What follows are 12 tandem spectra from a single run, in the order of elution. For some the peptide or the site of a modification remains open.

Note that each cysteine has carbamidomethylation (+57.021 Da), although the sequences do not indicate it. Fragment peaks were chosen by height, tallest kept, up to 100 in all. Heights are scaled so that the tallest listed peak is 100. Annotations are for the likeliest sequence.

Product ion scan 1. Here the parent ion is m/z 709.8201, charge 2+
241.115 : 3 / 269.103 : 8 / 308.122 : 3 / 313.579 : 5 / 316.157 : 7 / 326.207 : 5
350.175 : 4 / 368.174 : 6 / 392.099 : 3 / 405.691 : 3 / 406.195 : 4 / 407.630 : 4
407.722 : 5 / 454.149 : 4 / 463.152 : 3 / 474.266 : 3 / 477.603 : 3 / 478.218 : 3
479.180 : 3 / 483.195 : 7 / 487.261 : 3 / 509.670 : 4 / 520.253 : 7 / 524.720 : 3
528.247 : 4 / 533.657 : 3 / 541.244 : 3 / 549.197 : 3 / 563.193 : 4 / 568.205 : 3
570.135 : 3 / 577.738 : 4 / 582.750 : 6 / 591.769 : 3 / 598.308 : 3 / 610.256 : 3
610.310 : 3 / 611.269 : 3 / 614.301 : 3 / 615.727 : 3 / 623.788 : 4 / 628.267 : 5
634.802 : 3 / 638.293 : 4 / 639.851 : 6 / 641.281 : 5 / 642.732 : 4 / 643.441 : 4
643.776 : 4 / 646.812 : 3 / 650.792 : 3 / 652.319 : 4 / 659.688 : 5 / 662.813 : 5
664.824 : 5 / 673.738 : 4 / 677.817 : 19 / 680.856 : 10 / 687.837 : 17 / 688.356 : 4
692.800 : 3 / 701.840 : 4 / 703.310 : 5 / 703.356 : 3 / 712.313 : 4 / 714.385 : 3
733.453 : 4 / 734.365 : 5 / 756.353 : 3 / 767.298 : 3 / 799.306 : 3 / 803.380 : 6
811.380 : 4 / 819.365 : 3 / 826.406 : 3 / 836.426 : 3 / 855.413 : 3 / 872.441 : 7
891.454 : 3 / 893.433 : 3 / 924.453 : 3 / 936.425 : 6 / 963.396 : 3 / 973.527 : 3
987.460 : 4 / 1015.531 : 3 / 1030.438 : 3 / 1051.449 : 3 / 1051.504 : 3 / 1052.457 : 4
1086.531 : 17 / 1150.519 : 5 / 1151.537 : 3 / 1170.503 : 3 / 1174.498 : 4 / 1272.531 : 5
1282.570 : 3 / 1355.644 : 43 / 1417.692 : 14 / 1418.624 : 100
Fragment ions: {"y8+": 936.425, "y9+": 1051.449, "y10+": 1150.519, "y11++": 641.281, "b2+": 269.103, "b3+": 368.174, "b4+": 483.195, "b7++": 405.691, "y9-CH4SO+": 987.460, "parent-CH4SO++": 677.817, "parent+": 1418.624}
Candidate: HMVDVEVM[+15.9949]EDAK (90%)
Mods: oxidation on M8 | Chemical formula: C58H95N15O22S2 | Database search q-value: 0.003 | Measured neutral mass: 1417.626 Da | Residues whose order the peaks leave open: V5-V7, M8-K12

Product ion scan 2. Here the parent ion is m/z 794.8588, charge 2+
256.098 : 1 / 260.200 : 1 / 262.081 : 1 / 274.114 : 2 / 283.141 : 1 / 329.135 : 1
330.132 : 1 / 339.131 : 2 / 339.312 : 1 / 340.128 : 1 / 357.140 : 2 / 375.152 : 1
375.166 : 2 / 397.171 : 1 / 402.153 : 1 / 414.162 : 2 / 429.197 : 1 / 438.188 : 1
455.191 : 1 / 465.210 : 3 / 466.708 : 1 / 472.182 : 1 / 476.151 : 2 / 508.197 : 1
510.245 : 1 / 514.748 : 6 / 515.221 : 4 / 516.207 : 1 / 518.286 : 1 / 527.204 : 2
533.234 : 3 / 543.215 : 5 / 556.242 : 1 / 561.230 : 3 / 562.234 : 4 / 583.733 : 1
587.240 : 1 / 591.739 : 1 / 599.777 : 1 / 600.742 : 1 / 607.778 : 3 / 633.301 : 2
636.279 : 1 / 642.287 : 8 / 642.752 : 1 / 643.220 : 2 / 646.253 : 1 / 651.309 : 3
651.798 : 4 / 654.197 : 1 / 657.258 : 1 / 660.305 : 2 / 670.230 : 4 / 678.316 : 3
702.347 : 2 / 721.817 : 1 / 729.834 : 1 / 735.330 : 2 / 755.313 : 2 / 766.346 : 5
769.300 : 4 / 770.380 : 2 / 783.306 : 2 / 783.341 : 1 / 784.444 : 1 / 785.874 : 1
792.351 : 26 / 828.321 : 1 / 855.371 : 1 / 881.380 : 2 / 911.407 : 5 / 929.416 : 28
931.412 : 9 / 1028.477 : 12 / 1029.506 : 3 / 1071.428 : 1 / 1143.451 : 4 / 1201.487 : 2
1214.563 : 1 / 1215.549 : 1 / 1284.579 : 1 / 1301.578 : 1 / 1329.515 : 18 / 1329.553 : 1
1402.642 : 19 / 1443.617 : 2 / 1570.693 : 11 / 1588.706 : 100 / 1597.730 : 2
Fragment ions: {"y2+": 260.200, "y4+": 518.286, "y5+": 678.316, "y6+": 735.330, "y7+": 792.351, "y8+": 929.416, "y8++": 465.210, "y9+": 1028.477, "y9++": 514.748, "y10+": 1214.563, "y10++": 607.778, "y11+": 1301.578, "y11++": 651.309, "y12+": 1402.642, "y13++": 766.346, "b4+": 375.152, "b5+": 561.230, "b6+": 660.305, "b9+": 911.407, "b10+": 1071.428, "b11++": 600.742, "b12+": 1329.515, "b13++": 721.817, "y11-NH3+": 1284.579, "b4-H2O+": 357.140, "b5-H2O+": 543.215, "b6-H2O+": 642.287, "b10-H2O++": 527.204, "b11-H2O++": 591.739, "a5+": 533.234, "parent+": 1588.706, "int TSW": 375.166, "int SWVH": 510.245}
Candidate: GETSWVHGGCEEIK (99%)
Mods: only the fixed ones | Chemical formula: C67H101N19O24S | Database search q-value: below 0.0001 | Measured neutral mass: 1587.703 Da | Residues whose order the peaks leave open: none

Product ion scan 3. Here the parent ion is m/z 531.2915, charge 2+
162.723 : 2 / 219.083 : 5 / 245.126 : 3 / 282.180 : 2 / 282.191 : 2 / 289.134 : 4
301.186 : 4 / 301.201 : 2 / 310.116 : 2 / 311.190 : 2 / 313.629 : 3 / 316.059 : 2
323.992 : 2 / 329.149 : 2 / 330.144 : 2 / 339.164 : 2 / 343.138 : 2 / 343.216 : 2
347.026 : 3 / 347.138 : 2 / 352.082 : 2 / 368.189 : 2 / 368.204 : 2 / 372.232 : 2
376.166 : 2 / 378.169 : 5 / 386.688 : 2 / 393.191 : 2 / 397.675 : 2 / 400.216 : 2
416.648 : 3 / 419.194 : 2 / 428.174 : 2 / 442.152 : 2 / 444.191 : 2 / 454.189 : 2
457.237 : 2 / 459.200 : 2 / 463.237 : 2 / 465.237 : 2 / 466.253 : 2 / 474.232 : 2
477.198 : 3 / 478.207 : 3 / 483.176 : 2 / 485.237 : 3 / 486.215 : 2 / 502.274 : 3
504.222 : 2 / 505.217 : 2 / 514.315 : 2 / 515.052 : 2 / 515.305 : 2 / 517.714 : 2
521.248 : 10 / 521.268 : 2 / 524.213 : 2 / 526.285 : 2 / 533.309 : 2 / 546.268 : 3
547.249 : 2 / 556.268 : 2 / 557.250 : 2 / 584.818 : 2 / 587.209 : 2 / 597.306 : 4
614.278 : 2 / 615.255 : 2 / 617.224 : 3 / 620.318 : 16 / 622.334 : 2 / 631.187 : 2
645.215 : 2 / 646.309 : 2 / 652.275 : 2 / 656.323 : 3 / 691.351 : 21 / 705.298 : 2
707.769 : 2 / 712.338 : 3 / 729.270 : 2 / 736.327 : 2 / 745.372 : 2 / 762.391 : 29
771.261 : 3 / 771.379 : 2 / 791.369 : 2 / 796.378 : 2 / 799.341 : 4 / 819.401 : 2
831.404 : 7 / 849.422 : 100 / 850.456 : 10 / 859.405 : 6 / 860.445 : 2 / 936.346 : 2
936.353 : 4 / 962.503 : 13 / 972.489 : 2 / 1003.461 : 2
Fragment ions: {"y3+": 393.191, "y4+": 521.248, "y5+": 620.318, "y6+": 691.351, "y7+": 762.391, "y8+": 849.422, "y9+": 962.503, "y2-NH3+": 289.134, "y3-NH3+": 376.166, "y4-NH3+": 504.222, "y7-NH3+": 745.372, "y8-H2O+": 831.404, "b3-H2O+": 282.180, "int QSM": 347.138}
Candidate: VLSAAVQSMR (99%)
Mods: none | Chemical formula: C44H80N14O14S | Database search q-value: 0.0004 | Measured neutral mass: 1060.568 Da | Residues whose order the peaks leave open: S8-R10

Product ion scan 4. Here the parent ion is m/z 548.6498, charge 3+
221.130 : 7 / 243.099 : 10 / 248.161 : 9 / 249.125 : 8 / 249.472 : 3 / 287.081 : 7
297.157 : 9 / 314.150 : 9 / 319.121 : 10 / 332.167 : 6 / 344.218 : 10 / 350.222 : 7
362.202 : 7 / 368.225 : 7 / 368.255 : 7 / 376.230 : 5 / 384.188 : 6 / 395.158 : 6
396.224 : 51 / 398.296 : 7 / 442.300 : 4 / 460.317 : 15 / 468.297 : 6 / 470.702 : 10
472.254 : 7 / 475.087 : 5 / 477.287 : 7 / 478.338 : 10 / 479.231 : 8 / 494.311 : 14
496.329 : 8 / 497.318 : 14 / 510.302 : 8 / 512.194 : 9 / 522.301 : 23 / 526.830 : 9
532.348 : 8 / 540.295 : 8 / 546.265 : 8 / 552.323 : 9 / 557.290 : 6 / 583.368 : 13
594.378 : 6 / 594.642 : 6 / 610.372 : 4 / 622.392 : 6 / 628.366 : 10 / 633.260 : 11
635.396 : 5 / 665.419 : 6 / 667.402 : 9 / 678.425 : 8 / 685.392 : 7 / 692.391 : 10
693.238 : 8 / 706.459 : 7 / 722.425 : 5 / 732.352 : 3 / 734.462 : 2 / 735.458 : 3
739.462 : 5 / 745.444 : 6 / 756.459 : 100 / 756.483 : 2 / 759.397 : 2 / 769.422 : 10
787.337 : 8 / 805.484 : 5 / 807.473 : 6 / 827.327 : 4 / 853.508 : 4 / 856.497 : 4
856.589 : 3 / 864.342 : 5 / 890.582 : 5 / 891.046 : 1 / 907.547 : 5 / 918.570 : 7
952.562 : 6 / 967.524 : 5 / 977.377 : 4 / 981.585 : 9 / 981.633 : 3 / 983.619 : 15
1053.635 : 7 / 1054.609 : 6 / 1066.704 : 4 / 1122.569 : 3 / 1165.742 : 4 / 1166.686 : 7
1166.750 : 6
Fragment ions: {"y2+": 248.161, "y4+": 460.317, "y7+": 756.459, "y10++": 526.830, "y11+": 1165.742, "y11++": 583.368, "b10++": 557.290, "y3-NH3+": 344.218, "y4-H2O+": 442.300, "b9-H2O+": 967.524, "int PQA": 297.157, "int PQAV": 396.224}
Candidate: TETFIAPKPQAVITK (90%)
Mods: none | Chemical formula: C76H126N18O22 | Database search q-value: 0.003 | Measured neutral mass: 1642.928 Da | Residues whose order the peaks leave open: T1-F4, A6-K8, P9-Q10, V12-I13, T14-K15

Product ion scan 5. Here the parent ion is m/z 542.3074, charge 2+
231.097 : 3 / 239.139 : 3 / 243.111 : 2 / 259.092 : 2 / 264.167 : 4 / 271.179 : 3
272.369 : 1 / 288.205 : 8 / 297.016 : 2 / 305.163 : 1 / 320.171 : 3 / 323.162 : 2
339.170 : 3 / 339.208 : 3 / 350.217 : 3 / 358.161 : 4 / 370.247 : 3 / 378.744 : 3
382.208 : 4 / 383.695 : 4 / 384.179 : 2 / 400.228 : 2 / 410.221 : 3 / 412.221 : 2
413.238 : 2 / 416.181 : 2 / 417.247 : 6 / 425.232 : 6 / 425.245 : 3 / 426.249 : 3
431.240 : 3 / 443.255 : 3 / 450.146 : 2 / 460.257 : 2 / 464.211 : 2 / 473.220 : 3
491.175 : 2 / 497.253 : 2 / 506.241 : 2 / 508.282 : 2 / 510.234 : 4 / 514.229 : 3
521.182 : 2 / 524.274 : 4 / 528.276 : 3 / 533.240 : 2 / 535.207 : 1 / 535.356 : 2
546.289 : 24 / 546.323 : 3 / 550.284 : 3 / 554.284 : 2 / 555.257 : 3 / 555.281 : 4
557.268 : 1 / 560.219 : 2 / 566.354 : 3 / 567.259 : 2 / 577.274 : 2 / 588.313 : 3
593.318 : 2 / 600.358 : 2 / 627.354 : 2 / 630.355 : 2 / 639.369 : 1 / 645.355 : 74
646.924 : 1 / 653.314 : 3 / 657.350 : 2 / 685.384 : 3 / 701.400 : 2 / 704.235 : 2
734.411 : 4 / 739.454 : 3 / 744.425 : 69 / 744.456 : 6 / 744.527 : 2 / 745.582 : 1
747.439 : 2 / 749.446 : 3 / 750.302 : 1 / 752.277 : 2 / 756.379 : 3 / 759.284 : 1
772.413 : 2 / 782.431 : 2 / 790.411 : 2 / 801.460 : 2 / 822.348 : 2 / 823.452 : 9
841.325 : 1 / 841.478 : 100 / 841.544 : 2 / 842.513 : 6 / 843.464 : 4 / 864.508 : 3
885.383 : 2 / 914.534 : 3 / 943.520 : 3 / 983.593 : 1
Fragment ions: {"y2+": 288.205, "y3+": 417.247, "y4+": 546.289, "y5+": 645.355, "y6+": 744.425, "y7+": 841.478, "y2-NH3+": 271.179, "y4-H2O+": 528.276, "y5-H2O+": 627.354, "int EE-CO": 231.097, "int EE": 259.092, "int VEE": 358.161, "int PVVEE": 554.284}
Candidate: LEPVVEELR (99%)
Mods: none | Chemical formula: C48H82N12O16 | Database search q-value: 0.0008 | Measured neutral mass: 1082.600 Da | Residues whose order the peaks leave open: L1-E2, L8-R9

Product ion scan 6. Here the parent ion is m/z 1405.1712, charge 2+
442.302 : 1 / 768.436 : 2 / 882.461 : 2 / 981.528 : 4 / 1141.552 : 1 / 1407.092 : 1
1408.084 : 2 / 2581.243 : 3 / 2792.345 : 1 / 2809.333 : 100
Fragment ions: {"y4+": 442.302, "y24+": 2581.243, "b9+": 882.461, "b10+": 981.528, "b11+": 1141.552, "parent+": 2809.333}
Candidate: EVPATAVVDVCPDCPTADNLNEPVVK (60%)
Measured neutral mass: 2808.328 Da

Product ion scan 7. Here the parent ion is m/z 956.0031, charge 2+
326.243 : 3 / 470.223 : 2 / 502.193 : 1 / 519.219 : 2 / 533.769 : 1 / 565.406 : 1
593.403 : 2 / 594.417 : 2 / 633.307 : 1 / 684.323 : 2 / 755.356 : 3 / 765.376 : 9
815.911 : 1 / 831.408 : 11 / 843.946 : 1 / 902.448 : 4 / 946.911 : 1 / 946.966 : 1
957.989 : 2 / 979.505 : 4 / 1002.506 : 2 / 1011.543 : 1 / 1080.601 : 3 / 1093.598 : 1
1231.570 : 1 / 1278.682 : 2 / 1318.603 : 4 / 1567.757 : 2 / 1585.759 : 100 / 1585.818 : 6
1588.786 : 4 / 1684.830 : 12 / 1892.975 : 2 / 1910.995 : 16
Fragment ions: {"y7+": 831.408, "y8+": 902.448, "y11+": 1231.570, "y12+": 1318.603, "y15+": 1585.759, "y16+": 1684.830, "b3+": 326.243, "b6+": 593.403, "b11+": 1080.601, "y15-H2O+": 1567.757, "a6+": 565.406, "parent+": 1910.995, "int PGISD": 470.223}
Candidate: ILVPGISDDVAPLTDEEK (90%)
Mods: none | Chemical formula: C84H139N19O31 | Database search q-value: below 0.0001 | Measured neutral mass: 1909.992 Da | Residues whose order the peaks leave open: P4-I6, D8-V10, P12-K18

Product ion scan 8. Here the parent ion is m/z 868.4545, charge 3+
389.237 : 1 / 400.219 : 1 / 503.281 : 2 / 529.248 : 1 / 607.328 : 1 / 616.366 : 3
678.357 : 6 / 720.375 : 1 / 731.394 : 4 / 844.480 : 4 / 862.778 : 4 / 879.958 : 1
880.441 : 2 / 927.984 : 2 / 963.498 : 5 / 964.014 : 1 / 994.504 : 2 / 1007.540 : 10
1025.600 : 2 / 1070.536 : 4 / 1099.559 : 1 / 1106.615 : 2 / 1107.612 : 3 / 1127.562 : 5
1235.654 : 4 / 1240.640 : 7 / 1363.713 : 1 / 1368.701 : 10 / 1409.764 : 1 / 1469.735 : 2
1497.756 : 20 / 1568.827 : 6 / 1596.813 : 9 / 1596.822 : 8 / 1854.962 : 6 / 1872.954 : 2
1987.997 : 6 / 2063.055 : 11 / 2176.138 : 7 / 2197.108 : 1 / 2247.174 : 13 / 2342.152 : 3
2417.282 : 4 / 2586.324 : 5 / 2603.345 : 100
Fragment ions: {"y3+": 389.237, "y4+": 503.281, "y5+": 616.366, "y6+": 731.394, "y7+": 844.480, "y8+": 1007.540, "y9+": 1106.615, "y10+": 1235.654, "y11+": 1363.713, "y16+": 1854.962, "y16++": 927.984, "y17++": 963.498, "y18+": 2063.055, "y19+": 2176.138, "y20+": 2247.174, "y22+": 2417.282, "b7+": 678.357, "b11+": 1070.536, "b12+": 1127.562, "b13+": 1240.640, "b14+": 1368.701, "b15+": 1497.756, "b16+": 1596.813, "b17++": 880.441, "b18+": 1872.954, "b19+": 1987.997, "b19++": 994.504, "b21-H2O+": 2197.108, "a12+": 1099.559, "a16+": 1568.827, "parent-NH3+++": 862.778, "parent+": 2603.345, "y9+ M+1": 1107.612}
Candidate: GEGIALHAPSHGLQEVYLDLNELK (99%)
Mods: none | Chemical formula: C116H183N31O37 | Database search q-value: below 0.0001 | Measured neutral mass: 2602.342 Da | Residues whose order the peaks leave open: G1-E2, G3-I4, P9-H11, E22-K24

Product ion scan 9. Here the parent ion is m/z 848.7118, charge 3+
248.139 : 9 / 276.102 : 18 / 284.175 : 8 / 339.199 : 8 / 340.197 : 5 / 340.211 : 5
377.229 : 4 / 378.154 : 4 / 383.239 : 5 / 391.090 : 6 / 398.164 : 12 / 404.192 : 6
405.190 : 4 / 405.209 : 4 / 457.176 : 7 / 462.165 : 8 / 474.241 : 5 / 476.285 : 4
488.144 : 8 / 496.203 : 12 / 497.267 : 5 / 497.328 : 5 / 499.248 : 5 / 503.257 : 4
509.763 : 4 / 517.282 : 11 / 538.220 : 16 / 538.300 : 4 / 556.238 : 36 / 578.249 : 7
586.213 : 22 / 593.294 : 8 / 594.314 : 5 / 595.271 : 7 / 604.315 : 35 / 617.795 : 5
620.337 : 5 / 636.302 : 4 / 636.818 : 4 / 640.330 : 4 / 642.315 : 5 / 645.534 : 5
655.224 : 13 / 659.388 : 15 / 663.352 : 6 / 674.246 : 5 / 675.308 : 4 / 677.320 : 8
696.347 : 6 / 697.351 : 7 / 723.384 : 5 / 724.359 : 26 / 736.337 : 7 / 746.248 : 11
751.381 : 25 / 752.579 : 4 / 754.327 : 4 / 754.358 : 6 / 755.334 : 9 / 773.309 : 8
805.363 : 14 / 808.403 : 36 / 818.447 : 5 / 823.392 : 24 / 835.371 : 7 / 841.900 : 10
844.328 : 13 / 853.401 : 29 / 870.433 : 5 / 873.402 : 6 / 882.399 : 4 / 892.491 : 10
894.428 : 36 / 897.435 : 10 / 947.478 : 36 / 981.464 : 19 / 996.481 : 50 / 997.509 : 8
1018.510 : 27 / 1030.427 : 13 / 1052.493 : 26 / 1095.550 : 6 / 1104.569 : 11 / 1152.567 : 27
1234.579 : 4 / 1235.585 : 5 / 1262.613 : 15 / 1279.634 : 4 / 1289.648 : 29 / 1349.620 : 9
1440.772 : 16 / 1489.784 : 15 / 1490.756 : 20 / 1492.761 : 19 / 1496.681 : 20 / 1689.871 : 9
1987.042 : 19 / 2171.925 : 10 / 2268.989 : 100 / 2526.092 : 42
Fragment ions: {"y2+": 284.175, "y3+": 383.239, "y5+": 659.388, "y7+": 947.478, "y7++": 474.241, "y8+": 1018.510, "y8++": 509.763, "y10+": 1234.579, "y10++": 617.795, "y11+": 1349.620, "y11++": 675.308, "y12+": 1496.681, "y14++": 841.900, "y18+": 2171.925, "y19+": 2268.989, "b5-NH3+": 586.213, "b6-NH3+": 746.248, "b7-H2O+": 844.328, "b9-H2O+": 1030.427, "a2+": 248.139, "int DDC": 391.090, "int DCVS": 462.165, "int PDDC": 488.144, "int PDDCVS": 674.246, "y10+ M+1": 1235.585}
Candidate: QFPDDCVSVFDSEACQYIVHK (99%)
Mods: only the fixed ones | Chemical formula: C111H162N28O37S2 | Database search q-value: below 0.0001 | Measured neutral mass: 2543.114 Da | Residues whose order the peaks leave open: Q1-F2, D4-V7, S8-V9, S12-E13, C15-Q16, Y17-I18, H20-K21

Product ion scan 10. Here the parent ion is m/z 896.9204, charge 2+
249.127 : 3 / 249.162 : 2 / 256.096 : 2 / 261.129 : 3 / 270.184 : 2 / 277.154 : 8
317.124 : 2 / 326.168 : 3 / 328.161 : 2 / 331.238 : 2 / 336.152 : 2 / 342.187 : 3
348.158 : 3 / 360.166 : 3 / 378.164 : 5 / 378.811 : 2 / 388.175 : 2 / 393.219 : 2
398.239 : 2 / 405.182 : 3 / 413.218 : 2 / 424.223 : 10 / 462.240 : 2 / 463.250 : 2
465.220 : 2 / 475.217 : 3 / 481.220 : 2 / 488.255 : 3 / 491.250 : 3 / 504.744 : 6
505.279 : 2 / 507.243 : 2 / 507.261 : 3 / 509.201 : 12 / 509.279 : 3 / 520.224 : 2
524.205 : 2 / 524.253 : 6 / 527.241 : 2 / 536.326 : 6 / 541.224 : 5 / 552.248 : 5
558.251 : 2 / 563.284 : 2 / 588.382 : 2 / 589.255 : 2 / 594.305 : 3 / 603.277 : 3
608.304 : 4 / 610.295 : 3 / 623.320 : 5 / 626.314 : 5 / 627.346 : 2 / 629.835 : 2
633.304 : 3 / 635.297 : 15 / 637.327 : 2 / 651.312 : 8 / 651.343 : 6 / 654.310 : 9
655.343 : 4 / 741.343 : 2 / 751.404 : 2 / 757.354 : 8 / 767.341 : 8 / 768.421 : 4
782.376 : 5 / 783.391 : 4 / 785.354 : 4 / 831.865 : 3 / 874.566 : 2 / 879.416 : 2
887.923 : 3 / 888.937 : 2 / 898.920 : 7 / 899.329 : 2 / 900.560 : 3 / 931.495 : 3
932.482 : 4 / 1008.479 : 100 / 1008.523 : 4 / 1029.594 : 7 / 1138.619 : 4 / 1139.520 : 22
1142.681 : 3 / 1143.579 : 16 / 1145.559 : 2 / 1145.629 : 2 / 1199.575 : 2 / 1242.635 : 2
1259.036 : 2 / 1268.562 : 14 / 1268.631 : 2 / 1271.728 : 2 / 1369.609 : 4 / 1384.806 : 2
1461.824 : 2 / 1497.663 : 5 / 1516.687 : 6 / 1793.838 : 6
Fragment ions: {"y4+": 536.326, "y5+": 651.343, "y6+": 782.376, "y8+": 1008.479, "y8++": 504.744, "y9+": 1139.520, "y10+": 1268.562, "y11+": 1369.609, "y12+": 1516.687, "b2+": 277.154, "b3+": 424.223, "b5+": 654.310, "b6+": 785.354, "y13-NH3++": 831.865, "b4-H2O+": 507.261, "b6-H2O+": 767.341, "a2+": 249.162, "a5+": 626.314, "a6+": 757.354, "parent-H2O++": 887.923, "int FTE": 378.164, "int FTEM": 509.201, "int YFTE": 541.224}
Candidate: LYFTEMPEMDVYVR (99%)
Mods: none | Chemical formula: C82H121N17O24S2 | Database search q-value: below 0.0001 | Measured neutral mass: 1791.826 Da | Residues whose order the peaks leave open: L1-Y2, P7-E8, V11-R14
Probably mixed in: M[+15.9949]LSGFVPDPESLNMLK [z=2] - b2+ 261.129, b3+ 348.158, b4+ 405.182, y4+ 505.279, b5+ 552.248, b6+ 651.312, y8+ 931.495, y11+ 1242.635

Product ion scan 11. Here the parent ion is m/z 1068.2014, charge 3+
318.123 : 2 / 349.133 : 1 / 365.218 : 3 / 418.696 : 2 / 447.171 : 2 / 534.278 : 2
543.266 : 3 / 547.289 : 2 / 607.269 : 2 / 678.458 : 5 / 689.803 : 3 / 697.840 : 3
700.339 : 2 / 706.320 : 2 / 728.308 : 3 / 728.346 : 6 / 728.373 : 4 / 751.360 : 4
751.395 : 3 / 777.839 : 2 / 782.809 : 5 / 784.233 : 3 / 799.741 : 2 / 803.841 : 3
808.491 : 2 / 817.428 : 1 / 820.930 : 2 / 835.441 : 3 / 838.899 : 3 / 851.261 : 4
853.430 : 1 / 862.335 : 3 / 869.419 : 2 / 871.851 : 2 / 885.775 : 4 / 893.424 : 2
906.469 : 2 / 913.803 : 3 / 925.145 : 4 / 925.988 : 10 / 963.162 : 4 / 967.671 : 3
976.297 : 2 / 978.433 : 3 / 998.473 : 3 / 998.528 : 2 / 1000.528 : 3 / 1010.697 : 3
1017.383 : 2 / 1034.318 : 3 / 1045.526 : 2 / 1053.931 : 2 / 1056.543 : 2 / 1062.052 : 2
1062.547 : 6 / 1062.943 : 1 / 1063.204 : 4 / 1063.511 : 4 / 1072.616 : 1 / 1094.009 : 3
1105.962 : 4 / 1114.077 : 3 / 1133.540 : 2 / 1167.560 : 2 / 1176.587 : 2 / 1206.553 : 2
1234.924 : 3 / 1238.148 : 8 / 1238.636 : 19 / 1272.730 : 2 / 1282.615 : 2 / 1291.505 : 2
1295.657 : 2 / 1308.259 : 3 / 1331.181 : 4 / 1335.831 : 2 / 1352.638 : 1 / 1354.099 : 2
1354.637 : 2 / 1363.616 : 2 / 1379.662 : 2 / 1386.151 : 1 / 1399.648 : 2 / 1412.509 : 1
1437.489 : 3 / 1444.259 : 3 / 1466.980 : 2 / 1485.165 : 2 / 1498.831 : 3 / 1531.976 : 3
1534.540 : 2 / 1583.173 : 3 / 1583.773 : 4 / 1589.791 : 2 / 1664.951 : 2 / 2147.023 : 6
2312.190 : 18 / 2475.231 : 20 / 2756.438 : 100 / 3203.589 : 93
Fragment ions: {"y8+": 853.430, "y11+": 1238.636, "y15++": 820.930, "y17++": 925.988, "y19++": 1056.543, "y21+": 2312.190, "y22+": 2475.231, "y22++": 1238.148, "y25+": 2756.438, "b2+": 318.123, "b3+": 447.171, "b6+": 728.346, "b8+": 978.433, "b11+": 1352.638, "y8-H2O+": 835.441, "y10-NH3++": 547.289, "parent-NH3+++": 1062.547}
Candidate: MWEPAIYSLNFPLPAAYQEKPPAPTNEK (90%)
Mods: none | Chemical formula: C150H220N34O42S | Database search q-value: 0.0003 | Measured neutral mass: 3201.582 Da | Residues whose order the peaks leave open: M1-W2, P4-I6, N10-F11, P12-L13, P14-Y17, Q18-K20, P21-K28

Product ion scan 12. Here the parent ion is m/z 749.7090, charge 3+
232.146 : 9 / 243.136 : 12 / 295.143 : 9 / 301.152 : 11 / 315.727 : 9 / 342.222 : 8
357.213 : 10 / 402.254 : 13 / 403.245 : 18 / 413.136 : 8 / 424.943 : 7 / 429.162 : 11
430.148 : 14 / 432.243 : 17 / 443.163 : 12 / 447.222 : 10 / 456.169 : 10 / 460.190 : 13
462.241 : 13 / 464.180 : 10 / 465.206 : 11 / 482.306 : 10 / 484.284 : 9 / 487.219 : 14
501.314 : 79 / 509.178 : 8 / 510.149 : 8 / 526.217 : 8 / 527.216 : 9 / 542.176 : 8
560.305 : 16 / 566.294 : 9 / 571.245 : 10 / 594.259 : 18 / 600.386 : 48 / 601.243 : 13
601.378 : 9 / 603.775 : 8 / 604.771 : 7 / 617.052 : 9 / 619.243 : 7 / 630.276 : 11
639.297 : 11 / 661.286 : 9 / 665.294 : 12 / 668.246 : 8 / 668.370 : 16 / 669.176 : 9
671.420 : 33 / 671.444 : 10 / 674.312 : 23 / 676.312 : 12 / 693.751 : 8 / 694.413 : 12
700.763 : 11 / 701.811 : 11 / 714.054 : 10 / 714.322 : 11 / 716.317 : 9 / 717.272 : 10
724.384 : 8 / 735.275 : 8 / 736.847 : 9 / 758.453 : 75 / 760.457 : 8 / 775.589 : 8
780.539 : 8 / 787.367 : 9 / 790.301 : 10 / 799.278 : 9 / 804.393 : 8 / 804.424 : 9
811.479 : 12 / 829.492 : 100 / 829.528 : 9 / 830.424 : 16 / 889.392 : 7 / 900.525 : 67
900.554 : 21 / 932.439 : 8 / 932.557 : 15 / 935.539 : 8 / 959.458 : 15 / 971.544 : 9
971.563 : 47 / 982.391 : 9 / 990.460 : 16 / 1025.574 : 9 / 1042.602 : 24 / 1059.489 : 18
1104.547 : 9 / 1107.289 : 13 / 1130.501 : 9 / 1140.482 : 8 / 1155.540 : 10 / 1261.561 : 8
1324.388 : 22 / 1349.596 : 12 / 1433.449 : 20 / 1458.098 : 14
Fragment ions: {"y5+": 501.314, "y6+": 600.386, "y7+": 671.420, "y8+": 758.453, "y9+": 829.492, "y10+": 900.525, "y11+": 971.563, "y12+": 1042.602, "b5+": 560.305, "b8+": 932.439, "y5-NH3+": 484.284, "y9-H2O+": 811.479, "y12-NH3+": 1025.574, "int AAAS": 301.152, "int SAVV": 357.213}
Candidate: AFLEVNEEGSEAAAASAVVAVGR (90%)
Mods: none | Chemical formula: C96H155N27O35 | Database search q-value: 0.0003 | Measured neutral mass: 2246.105 Da | Residues whose order the peaks leave open: A1-V5, N6-E8, G9-E11, V19-R23

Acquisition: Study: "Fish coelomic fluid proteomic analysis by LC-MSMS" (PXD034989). enzyme=trypsin. Acquisition instrument: timsTOF Pro.